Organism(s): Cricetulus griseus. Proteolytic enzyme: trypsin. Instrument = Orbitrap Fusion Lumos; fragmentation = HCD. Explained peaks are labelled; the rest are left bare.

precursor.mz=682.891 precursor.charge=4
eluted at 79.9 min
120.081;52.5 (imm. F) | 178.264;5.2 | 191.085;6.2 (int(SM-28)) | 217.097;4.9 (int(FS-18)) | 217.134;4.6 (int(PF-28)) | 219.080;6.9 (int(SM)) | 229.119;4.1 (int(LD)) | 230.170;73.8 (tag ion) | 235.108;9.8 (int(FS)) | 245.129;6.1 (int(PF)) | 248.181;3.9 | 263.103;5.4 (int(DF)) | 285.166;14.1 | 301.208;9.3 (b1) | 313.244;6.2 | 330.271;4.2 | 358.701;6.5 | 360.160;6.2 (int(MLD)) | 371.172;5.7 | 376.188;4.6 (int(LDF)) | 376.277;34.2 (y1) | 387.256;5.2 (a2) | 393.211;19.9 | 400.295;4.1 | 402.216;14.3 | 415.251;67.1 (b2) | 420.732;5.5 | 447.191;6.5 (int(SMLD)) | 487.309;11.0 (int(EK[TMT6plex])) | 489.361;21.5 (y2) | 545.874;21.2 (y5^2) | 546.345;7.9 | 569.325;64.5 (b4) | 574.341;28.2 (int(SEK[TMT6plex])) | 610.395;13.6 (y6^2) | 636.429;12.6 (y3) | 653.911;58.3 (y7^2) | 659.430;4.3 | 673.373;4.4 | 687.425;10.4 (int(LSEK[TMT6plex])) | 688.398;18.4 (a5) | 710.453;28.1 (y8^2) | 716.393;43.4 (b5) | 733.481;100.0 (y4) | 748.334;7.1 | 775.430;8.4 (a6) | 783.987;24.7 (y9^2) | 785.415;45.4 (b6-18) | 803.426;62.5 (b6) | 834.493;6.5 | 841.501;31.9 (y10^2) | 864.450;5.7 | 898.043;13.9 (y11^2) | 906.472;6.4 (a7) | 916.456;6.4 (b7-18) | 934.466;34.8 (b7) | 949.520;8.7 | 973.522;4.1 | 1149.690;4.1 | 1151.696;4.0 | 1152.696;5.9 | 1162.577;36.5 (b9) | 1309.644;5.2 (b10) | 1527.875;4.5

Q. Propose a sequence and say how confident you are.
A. [TMT6plex]-ANPGFSMLDFLSEK[TMT6plex]PFIK[TMT6plex]
Confidence: almost certain

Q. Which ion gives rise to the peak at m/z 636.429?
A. m/z: 636.429 | Ion: y3 | Description: the last 3 residues (FIK), charge 1+

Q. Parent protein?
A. Adipocyte plasma membrane-associated protein (Apmap, G3H6Z8), residues 324 to 341.

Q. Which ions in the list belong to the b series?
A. b1, b2, b4, b5, b6, b7, b9 and b10.